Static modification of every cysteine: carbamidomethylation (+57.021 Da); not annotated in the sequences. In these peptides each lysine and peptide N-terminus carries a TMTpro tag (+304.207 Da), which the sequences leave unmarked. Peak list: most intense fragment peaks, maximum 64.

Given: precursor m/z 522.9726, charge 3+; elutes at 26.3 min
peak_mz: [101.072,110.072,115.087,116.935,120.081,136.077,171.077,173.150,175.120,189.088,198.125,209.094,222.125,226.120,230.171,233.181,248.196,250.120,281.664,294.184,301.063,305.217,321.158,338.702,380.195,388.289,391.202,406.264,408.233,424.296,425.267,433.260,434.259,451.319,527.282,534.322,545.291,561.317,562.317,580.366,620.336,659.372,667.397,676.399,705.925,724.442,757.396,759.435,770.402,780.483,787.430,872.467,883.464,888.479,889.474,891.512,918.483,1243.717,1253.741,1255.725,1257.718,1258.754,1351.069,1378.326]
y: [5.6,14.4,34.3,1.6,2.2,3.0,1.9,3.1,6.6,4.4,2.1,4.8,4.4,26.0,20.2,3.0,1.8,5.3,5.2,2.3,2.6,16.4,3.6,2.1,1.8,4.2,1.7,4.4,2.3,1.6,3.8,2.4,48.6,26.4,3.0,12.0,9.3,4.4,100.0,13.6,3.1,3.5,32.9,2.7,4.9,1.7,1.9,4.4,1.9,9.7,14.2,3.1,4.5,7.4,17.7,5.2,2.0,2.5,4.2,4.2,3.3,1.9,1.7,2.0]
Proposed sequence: EQPQLSEK (secure)
Mods: only the fixed ones
Elemental formula: C56[13C]14H117N13[15N]4O22
Calculated monoisotopic mass: 1565.8910 Da
Precursor mass error: +3.2 ppm
Share of listed intensity explained: 60%
Bond coverage: 7 of 7
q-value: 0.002
Source protein: G protein-regulated inducer of neurite outgrowth 1 (Gprin1, Q3UNH4)
Neutral mass: 1565.896 Da
Ions assigned: 451.319 (y1) | 580.366 (y2) | 667.397 (y3) | 780.483 (y4) | 434.259 (b1) | 562.317 (b2) | 659.372 (b3) | 787.430 (b4) | 891.512 (y5-17) | 545.291 (b2-17) | 770.402 (b4-17) | 406.264 (a1) | 534.322 (a2) | 759.435 (a4) | 198.125 (QP-28 internal) | 226.120 (QP internal) | 101.072 (imm(Q)) | 305.217 (cleaved tag)

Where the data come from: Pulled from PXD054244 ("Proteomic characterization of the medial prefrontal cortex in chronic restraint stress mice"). Sample species: Mus musculus. Sample details: material: medial prefrontal cortex. The proteins underwent trypsin digestion. Instrument | Orbitrap Fusion Lumos.